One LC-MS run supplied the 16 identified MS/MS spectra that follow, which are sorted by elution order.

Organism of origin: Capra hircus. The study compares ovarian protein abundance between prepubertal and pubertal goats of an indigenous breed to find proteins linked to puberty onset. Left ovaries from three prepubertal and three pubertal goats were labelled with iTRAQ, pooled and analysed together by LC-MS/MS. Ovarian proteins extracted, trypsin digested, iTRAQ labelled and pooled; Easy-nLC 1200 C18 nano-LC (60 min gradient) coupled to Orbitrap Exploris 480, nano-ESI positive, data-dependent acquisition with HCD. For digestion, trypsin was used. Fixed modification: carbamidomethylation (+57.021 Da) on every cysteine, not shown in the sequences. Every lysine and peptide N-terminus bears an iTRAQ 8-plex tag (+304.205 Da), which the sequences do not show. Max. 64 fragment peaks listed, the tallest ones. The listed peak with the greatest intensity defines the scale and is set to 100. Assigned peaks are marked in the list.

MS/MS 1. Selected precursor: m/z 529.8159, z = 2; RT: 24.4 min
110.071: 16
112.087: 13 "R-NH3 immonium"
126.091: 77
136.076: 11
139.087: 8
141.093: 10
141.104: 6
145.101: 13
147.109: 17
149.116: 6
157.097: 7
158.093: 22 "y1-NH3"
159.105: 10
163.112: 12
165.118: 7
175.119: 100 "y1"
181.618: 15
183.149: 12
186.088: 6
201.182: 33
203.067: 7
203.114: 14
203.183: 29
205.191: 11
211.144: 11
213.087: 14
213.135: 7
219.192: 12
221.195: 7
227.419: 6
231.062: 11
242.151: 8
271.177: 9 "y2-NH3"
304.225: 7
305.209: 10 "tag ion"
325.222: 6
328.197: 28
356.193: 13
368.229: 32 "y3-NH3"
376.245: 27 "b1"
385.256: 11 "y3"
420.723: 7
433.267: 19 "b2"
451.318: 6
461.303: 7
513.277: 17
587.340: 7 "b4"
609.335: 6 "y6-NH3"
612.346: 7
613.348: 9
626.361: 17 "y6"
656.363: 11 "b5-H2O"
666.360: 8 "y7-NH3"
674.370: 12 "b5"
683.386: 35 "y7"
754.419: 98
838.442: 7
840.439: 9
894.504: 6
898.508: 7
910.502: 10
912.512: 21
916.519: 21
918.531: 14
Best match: AGPGSPLR - 95%

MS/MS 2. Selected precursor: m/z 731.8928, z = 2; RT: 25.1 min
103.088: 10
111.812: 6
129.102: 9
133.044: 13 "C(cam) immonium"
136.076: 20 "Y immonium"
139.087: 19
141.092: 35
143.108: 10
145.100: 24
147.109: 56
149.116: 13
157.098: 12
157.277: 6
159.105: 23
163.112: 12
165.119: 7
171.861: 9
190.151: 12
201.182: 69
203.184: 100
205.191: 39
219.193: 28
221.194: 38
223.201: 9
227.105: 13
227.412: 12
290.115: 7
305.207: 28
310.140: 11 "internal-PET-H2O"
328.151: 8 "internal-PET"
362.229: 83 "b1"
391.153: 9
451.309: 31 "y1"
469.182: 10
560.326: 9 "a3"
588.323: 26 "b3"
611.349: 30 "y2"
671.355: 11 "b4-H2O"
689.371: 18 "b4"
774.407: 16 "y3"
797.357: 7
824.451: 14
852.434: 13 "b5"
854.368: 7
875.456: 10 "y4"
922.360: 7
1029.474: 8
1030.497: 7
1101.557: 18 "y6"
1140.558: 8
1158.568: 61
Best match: GPETYCK - 90%

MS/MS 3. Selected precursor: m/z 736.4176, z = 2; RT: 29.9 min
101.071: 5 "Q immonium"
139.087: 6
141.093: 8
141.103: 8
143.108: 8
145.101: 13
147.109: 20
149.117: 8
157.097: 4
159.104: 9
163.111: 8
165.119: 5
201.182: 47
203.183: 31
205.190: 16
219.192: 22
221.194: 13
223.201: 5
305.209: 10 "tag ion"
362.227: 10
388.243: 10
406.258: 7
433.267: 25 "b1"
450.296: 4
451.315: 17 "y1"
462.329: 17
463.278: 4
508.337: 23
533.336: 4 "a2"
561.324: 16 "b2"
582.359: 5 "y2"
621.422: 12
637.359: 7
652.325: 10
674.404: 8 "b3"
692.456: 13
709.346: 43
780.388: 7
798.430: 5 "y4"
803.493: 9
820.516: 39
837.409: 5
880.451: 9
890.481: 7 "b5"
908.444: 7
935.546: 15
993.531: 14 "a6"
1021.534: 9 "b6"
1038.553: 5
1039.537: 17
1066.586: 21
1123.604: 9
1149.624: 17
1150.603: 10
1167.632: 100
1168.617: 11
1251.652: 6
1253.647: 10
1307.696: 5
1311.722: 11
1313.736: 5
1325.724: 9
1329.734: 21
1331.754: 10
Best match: QQLSEMK - 90%

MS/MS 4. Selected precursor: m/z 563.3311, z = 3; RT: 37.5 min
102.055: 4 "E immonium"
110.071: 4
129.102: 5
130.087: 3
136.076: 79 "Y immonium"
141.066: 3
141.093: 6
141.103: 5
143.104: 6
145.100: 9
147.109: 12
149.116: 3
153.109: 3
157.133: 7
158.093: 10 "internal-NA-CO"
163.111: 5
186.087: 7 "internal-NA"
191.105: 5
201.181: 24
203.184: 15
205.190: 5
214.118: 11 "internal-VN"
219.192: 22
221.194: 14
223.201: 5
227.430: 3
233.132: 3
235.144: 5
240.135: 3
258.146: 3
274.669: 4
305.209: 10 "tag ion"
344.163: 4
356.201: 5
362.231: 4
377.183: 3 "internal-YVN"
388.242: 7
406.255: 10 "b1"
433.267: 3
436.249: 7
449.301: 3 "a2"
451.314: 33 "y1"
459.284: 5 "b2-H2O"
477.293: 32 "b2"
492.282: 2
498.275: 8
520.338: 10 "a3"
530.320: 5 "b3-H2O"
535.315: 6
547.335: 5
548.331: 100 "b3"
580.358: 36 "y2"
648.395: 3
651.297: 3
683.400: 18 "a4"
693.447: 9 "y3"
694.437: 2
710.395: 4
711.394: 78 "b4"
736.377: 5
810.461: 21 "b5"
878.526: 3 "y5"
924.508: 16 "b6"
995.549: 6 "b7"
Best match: TAAYVNAIEK - 99%

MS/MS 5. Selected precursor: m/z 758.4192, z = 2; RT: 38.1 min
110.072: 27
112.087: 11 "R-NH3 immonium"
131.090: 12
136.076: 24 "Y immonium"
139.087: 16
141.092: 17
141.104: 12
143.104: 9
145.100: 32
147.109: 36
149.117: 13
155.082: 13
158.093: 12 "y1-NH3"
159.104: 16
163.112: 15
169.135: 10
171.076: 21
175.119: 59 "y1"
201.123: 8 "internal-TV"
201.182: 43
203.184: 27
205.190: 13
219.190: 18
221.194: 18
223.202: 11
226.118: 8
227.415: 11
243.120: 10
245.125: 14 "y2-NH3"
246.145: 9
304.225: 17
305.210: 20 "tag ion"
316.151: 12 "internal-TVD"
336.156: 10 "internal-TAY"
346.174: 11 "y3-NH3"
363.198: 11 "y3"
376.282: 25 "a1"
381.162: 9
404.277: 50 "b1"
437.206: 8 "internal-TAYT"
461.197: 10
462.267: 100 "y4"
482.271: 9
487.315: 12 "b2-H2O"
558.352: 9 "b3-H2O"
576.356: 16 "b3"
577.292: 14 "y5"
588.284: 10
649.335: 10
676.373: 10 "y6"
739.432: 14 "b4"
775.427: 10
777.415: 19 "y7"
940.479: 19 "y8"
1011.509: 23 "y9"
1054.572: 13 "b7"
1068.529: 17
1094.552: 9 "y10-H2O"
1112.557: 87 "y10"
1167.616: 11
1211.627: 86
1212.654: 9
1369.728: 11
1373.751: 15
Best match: VTAYTVDVTSR - 99%

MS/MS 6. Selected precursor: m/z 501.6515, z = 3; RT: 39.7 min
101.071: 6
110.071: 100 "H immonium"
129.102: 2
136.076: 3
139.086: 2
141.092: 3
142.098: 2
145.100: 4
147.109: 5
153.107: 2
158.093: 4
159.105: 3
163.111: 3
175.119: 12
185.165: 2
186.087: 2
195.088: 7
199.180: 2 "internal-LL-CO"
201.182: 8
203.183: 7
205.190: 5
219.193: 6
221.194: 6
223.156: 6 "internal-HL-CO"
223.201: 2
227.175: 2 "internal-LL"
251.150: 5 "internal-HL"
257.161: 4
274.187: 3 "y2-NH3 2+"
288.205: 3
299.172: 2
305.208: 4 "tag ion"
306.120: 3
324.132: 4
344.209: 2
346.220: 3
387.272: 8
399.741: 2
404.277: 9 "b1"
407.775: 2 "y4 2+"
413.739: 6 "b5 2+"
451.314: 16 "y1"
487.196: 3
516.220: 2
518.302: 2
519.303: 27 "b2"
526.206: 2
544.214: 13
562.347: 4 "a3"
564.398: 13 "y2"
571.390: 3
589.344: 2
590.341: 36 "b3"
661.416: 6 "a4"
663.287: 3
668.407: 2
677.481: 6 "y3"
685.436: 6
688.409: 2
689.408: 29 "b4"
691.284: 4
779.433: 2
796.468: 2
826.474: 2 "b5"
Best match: VDAVHLLK - 99%

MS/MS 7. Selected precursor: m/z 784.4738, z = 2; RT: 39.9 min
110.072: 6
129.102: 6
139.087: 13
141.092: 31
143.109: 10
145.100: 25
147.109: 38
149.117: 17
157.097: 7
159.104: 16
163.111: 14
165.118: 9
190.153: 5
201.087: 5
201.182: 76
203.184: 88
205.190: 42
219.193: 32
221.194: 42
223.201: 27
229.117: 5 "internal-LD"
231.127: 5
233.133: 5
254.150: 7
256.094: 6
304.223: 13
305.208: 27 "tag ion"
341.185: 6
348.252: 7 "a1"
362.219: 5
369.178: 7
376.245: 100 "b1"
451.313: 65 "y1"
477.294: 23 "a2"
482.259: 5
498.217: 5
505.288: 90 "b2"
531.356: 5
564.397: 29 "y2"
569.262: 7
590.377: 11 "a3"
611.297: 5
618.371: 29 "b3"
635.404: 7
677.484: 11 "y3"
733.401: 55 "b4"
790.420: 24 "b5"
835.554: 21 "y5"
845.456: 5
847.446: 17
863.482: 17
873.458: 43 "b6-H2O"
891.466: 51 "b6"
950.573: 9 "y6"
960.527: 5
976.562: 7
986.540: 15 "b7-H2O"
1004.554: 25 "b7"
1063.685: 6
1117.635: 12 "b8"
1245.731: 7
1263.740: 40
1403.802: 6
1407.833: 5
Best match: AELDGTILK - 99%

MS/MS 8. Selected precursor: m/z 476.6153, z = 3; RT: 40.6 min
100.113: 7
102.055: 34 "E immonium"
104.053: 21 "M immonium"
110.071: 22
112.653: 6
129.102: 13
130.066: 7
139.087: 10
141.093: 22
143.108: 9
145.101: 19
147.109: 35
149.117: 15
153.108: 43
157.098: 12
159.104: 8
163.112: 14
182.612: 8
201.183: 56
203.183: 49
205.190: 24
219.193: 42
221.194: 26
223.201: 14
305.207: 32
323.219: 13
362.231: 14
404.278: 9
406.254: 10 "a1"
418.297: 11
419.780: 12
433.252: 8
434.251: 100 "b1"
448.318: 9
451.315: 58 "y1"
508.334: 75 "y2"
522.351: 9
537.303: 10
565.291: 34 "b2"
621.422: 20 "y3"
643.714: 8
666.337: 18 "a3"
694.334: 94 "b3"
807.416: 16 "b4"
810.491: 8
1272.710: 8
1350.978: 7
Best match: EMELLGK - 99%

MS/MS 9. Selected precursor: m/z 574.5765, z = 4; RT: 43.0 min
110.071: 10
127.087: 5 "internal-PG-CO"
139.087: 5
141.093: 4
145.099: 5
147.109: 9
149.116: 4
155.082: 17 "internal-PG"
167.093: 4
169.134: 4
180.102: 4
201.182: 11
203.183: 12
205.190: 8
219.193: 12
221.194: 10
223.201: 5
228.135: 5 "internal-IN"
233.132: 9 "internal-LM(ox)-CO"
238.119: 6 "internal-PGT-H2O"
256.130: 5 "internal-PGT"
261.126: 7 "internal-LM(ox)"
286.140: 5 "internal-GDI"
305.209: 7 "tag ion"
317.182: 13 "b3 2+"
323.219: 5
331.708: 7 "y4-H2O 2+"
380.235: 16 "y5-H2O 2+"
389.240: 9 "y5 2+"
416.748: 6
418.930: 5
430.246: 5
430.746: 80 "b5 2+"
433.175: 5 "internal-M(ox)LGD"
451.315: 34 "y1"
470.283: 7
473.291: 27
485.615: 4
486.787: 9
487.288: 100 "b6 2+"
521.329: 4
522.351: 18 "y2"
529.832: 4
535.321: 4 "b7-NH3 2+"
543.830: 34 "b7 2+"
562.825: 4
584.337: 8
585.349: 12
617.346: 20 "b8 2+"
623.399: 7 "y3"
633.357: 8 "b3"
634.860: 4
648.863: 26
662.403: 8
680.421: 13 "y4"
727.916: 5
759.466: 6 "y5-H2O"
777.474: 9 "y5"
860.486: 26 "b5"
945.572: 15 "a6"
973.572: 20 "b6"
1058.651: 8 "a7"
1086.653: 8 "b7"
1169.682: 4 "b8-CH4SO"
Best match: RGDINLLM(ox)LGDPGTAK - 99%

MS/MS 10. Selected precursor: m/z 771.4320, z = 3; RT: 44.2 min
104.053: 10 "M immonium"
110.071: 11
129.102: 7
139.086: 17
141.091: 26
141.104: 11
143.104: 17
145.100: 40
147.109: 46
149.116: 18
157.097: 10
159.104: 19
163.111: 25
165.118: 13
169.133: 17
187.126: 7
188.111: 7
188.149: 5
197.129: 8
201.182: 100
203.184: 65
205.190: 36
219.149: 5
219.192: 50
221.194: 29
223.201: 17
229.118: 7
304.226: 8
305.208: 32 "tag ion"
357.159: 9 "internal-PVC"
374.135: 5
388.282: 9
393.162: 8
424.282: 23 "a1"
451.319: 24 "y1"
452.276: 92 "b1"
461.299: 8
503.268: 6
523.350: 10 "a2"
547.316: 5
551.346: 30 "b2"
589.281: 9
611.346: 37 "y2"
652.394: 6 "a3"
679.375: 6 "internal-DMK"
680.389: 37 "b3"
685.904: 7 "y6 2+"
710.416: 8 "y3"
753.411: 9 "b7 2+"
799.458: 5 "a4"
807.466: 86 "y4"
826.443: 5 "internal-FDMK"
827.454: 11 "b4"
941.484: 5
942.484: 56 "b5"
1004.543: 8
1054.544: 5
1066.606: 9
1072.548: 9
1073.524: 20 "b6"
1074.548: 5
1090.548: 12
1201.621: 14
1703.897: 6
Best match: FVEFDMKPVCK - 99%

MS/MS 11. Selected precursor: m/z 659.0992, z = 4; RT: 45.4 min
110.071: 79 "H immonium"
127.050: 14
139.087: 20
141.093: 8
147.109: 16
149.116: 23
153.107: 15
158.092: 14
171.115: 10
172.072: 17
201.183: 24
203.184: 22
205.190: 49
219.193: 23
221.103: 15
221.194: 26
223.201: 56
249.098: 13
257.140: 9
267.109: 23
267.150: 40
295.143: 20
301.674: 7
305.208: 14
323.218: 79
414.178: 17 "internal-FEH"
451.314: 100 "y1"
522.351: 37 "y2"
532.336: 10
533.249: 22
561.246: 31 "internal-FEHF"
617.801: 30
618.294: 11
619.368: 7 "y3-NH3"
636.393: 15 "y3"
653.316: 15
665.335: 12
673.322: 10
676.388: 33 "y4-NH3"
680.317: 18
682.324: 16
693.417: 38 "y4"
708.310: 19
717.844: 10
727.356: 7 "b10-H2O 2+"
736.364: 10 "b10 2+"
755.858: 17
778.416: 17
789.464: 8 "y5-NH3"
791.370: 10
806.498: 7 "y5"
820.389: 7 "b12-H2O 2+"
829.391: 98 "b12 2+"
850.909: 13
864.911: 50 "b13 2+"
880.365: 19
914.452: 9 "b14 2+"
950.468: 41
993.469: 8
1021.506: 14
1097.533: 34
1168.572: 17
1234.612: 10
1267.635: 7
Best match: FFEHFGDLSSADAVLGNAK - 90%

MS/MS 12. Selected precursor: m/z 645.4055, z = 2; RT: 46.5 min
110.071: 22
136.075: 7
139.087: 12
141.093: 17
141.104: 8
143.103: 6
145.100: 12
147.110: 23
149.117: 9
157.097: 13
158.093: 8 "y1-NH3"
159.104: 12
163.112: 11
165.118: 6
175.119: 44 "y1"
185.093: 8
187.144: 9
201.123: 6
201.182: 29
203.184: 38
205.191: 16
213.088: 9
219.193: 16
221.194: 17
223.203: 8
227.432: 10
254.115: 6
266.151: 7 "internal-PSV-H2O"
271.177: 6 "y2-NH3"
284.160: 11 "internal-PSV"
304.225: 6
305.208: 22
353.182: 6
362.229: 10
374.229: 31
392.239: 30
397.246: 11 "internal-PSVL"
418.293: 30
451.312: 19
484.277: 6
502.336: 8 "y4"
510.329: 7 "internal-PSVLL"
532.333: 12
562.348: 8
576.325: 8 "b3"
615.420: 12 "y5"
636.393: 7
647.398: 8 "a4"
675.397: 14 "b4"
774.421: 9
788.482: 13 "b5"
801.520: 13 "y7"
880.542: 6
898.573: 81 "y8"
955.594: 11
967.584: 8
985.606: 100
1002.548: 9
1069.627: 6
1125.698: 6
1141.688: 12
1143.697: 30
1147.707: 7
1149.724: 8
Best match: SPSVLLTLR - 99%

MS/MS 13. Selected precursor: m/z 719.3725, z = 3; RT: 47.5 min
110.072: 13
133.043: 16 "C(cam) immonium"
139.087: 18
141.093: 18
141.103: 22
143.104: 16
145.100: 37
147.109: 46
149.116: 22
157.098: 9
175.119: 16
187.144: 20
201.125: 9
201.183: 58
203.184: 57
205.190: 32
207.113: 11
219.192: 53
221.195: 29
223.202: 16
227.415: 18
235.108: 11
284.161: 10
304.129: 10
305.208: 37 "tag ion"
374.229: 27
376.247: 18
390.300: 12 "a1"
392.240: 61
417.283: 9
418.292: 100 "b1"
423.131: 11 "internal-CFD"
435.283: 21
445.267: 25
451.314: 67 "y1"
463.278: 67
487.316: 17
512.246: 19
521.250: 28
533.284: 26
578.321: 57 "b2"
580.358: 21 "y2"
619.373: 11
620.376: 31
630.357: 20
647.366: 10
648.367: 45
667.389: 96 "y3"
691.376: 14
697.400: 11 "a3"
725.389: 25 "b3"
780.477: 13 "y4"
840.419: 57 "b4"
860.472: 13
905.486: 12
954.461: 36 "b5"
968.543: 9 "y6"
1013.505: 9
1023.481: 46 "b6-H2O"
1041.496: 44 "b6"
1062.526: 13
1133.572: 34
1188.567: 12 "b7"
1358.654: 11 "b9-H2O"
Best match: LCFDNSFSTISEK - 99%

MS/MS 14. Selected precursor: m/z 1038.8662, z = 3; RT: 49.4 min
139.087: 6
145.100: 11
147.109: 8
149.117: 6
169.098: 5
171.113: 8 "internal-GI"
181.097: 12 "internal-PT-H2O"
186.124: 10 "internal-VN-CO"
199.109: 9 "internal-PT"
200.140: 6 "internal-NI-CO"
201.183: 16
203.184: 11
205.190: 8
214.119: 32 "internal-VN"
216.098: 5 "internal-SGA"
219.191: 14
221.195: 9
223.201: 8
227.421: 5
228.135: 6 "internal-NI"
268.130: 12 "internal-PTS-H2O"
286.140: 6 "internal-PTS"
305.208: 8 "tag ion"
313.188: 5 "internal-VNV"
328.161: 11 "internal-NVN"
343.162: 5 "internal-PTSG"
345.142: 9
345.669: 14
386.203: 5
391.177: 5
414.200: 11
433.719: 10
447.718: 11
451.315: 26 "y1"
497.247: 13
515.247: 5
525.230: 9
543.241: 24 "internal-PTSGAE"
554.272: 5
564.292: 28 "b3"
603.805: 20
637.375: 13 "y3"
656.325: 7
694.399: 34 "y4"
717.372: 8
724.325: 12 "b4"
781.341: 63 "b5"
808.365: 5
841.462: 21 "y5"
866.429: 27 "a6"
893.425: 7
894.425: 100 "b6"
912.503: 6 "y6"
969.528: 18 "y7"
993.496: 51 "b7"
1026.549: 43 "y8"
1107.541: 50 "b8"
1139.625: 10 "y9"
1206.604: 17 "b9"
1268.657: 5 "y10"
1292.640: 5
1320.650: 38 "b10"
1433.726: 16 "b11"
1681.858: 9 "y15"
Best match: GSDCGIVNVNIPTSGAEIGGAFGGEK - 99%

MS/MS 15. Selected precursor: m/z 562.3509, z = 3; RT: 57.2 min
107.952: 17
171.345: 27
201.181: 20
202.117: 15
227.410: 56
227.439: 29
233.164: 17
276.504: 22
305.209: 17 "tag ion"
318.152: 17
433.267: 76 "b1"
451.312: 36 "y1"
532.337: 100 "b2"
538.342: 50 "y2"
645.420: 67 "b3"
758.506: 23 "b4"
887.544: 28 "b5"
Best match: QVLLEIFSK - 99%

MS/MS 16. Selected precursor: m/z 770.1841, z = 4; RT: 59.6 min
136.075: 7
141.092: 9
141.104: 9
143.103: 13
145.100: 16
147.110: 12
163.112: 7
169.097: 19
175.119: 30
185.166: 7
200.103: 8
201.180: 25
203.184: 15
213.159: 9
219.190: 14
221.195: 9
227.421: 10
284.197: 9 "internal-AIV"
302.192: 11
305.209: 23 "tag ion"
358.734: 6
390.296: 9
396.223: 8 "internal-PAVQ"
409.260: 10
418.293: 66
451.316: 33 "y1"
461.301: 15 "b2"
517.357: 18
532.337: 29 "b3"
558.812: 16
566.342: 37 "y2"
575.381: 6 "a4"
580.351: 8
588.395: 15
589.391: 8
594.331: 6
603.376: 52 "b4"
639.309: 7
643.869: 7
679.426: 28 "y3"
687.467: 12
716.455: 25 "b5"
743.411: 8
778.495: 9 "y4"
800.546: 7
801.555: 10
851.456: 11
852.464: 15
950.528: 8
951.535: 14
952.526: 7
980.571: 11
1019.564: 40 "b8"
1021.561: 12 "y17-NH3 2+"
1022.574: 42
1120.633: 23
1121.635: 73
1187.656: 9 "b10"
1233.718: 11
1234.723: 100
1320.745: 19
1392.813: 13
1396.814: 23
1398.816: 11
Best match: GVAALTSDPAVQAIVLDTASDVLDK - 90%
Probable co-eluting peptide: LVAVLVYTAER, charge 2, m/z 769.47; its peaks: 175.119 y1, 639.309 y5, 687.467 b4, 800.546 b5, 851.456 y7, 950.528 y8, 1120.633 y10